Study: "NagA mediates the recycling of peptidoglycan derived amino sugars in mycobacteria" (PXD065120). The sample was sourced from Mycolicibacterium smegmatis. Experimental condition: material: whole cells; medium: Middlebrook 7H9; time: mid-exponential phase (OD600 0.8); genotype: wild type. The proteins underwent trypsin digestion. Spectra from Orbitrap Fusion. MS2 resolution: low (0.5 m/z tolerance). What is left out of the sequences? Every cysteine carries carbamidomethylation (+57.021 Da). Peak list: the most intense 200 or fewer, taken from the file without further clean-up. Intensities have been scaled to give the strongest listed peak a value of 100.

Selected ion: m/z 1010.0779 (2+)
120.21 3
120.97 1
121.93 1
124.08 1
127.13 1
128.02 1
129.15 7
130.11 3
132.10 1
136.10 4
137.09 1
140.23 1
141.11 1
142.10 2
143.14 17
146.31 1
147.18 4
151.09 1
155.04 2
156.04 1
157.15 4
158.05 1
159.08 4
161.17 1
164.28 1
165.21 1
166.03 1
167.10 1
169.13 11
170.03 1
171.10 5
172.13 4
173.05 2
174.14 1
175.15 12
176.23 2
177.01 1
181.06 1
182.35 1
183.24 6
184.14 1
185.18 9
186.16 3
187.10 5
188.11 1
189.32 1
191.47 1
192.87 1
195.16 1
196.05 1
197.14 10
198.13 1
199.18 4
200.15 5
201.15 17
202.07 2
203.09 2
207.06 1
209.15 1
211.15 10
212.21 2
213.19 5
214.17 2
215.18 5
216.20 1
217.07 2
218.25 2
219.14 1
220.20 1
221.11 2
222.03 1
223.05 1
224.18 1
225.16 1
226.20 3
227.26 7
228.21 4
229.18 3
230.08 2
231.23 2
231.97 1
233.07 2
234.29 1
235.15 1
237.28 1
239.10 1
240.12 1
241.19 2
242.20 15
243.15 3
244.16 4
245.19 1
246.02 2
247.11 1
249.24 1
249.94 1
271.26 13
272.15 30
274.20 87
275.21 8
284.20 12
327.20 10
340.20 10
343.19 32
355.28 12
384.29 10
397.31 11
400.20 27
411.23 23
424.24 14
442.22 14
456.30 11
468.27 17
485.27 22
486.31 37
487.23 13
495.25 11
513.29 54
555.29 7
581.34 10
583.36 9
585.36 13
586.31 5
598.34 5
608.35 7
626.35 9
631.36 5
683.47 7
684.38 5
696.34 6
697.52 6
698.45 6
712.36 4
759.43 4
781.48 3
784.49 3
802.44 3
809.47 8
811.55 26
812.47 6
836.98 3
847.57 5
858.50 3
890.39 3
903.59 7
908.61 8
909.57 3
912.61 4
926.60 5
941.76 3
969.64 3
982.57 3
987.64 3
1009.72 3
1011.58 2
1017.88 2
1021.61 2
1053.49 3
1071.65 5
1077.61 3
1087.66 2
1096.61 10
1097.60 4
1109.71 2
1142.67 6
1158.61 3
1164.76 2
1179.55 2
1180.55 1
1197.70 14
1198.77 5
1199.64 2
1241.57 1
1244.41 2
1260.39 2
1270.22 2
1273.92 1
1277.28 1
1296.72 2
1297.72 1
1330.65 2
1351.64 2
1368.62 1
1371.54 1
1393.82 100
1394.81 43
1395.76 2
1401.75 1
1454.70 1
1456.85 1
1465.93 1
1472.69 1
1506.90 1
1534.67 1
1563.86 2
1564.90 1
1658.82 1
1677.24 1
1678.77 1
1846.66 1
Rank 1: AAEAIGIPVTGIDLLVPDVR
Assignment confidence: high
Close rivals: -
Calculated mass: 2018.1412 Da
Error: +0.0 ppm
Explained intensity: 53%
Bond coverage: 16 of 19
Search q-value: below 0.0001
Observed mass: 2018.141 Da
Stretches of unproven order: G11-I12, P17-D18
Explained peaks:
b2 143.14
y1-H2O 157.15
y1 175.15
a3 244.16
b3 272.15
y2 274.20
b4 343.19
b5 456.30
y4-H2O 468.27
a6 485.27
y4 486.31
y4 isotope 487.23
b6-H2O 495.25
b6 513.29
y5 585.36
y5 isotope 586.31
a7 598.34
b7-H2O 608.35
b7 626.35
y13++ 697.52
y6 698.45
y7 811.55
y7 isotope 812.47
y8-H2O 908.61
y8 926.60
y9-H2O 1021.61
y10 1096.61
y10 isotope 1097.60
y11 1197.70
y11 isotope 1198.77
y12 1296.72
y12 isotope 1297.72
y13 1393.82
y13 isotope 1394.81
y15 1563.86
y15 isotope 1564.90